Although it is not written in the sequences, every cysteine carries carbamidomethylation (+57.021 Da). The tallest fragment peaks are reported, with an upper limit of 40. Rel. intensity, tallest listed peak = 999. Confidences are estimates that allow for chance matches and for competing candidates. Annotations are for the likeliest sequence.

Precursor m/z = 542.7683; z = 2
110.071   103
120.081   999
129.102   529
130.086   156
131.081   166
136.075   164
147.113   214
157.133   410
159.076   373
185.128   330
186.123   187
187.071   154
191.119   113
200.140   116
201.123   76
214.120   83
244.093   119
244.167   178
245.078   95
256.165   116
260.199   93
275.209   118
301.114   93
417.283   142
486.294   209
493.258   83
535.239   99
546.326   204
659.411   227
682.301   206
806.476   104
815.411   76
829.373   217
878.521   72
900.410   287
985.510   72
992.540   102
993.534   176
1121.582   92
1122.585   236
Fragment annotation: imm. F 120.081, y1-H2O 129.102, y1-NH3 130.086, y1 147.113, a2 157.133, b2 185.128, b3 256.165, y5 535.239, y6 682.301, y7 829.373, y8 900.410
Proposed peptide: ALAFFGEDSK
Assignment confidence: confident, 99%
Modified residues: none
Formula: C50H73N11O16
Monoisotopic mass: 1083.5237 Da
Mass error: -1.5 ppm
Intensity explained: 47%
Cleavages seen: 5 of 9
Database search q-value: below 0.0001
Measured neutral mass: 1083.522 Da
Stretches of unproven order: A1-L2, G6-S9

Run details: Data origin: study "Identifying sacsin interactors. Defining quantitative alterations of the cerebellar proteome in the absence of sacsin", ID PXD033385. The study's record names Homo sapiens and Mus musculus. Recorded for this sample: strain: C57BL/6; material: cerebellum; genotype: wild type; extract: whole tissue lysate (8 M urea); method: Orbitrap Exploris 480. Protease: trypsin. Which fragmentation method? HCD.